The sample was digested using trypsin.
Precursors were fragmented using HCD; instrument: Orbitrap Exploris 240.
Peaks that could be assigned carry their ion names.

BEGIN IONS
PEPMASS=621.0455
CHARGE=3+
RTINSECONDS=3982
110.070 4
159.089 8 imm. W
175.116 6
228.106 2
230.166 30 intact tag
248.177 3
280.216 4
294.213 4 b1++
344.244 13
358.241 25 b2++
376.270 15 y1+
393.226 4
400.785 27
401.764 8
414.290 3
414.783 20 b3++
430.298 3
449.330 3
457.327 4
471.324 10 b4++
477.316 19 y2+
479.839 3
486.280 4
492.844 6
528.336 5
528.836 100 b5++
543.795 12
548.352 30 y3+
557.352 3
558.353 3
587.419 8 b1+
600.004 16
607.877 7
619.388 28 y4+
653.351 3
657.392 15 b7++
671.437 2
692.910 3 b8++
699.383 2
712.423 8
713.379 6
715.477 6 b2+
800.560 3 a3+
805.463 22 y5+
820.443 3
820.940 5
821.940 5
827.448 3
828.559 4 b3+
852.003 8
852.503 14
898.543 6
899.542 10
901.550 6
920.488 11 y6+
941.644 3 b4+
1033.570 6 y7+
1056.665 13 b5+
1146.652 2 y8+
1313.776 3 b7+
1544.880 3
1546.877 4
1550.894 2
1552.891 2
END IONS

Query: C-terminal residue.
K = lysine.

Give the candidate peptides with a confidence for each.
  (tmt)-K(tmt)QILDWAATK(tmt) (99%)